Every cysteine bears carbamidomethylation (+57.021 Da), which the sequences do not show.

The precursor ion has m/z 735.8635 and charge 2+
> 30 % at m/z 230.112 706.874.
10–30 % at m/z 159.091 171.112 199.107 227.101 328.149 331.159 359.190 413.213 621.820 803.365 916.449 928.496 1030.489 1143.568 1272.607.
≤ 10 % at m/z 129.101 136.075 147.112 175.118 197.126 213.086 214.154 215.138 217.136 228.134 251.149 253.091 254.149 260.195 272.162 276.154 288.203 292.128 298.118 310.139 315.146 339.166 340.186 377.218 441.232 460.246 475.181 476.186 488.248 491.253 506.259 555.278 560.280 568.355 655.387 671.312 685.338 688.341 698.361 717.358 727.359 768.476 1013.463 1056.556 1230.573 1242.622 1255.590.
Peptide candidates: none found
Observed mass: 1469.712 Da

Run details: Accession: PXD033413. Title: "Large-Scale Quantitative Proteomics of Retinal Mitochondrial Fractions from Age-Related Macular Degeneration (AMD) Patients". Origin (species): Homo sapiens. Sample conditions: material: retinal pigment epithelium, organelle-enriched fraction; clinical group: no AMD (Minnesota Grading System stage 1). Cleaved with trypsin. Spectra were acquired on Orbitrap Fusion Lumos.